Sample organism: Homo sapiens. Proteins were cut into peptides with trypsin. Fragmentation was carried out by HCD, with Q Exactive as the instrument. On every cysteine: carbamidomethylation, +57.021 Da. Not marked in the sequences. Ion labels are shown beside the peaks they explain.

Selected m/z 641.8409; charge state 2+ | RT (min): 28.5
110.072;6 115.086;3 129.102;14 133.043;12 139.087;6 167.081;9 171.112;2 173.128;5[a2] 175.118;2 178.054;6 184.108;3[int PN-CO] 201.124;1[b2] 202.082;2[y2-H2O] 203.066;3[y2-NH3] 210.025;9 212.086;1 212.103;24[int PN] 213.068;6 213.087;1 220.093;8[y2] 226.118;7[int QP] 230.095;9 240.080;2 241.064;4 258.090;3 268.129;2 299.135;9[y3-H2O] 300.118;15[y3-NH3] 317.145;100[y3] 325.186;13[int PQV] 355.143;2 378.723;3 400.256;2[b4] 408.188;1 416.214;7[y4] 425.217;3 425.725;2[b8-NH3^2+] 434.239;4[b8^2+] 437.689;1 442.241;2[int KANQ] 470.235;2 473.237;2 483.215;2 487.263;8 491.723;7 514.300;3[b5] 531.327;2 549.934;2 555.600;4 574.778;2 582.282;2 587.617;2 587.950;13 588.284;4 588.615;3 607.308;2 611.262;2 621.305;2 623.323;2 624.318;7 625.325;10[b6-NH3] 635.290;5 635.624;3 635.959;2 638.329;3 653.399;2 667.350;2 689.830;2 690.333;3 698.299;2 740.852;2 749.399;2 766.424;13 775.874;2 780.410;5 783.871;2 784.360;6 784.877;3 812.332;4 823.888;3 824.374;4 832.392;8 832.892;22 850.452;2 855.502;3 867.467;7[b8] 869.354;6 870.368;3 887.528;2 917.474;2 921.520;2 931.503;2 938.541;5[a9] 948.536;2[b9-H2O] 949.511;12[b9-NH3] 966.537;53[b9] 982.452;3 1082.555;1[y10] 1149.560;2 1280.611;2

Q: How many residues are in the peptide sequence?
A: The peptide is 12 residues long.

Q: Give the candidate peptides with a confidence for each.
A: SLKANQPQVPNS
P(correct): 99%
Alternatives: -

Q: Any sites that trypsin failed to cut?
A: 1, located after K3.

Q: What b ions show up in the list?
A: b2, b4, b5, b8 and b9.

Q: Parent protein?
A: Endoribonuclease Dicer (DICER1, Q9UPY3), residues 1911 to 1922.